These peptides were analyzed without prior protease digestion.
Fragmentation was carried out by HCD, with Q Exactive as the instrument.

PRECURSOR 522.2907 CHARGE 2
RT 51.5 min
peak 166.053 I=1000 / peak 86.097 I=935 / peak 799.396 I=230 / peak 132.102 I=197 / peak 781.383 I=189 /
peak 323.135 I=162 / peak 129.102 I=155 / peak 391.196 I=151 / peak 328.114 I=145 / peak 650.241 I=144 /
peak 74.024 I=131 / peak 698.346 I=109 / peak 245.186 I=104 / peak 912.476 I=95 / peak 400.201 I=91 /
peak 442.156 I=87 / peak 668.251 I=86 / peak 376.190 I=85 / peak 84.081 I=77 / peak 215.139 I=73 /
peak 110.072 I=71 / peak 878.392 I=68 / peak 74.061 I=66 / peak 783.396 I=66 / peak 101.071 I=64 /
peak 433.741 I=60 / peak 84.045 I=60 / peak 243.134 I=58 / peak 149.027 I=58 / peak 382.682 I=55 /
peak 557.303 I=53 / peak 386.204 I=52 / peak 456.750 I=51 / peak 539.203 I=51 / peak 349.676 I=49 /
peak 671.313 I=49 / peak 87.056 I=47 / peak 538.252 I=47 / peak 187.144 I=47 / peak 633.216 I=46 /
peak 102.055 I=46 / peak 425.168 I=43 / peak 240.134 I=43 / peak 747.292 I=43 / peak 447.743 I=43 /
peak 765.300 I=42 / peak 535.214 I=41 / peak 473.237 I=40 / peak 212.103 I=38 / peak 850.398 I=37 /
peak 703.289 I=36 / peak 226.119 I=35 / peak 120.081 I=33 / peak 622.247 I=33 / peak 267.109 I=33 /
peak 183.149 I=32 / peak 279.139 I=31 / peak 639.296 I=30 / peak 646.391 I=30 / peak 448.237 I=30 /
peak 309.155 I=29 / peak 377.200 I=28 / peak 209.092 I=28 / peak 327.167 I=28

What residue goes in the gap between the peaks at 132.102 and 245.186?
A difference of 113.084 is observed; it matches leucine or isoleucine (L/I), residue mass 113.084.

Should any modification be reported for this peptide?
None to report.

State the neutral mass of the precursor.
That works out to 1042.567 Da: (m/z − 1.00728) × 2.

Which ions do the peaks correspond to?
132.10 is y1 +L, 245.19 is y2 +L, 386.20 is b3 +KEQ, 473.24 is b4 +S, 698.35 is b6 +PQ, 349.68 is b6++, 799.40 is b7 +T, 400.20 is b7++, 912.48 is b8 +L, 240.13 is b2-H2O, 781.38 is b7-H2O, 391.20 is b7-H2O++, 447.74 is b8-H2O++, 309.16 is int PQT-H2O, 327.17 is int PQT, 74.06 is Imm-T, 84.05 is Imm-E-H2O, 84.08 is Imm-K-NH3, 86.10 is Imm-L/I, 101.07 is Imm-Q, 102.06 is Imm-E

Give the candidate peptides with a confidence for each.
KEQSPQTLL
Chance of being right: 0.99

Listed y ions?
y1 and y2.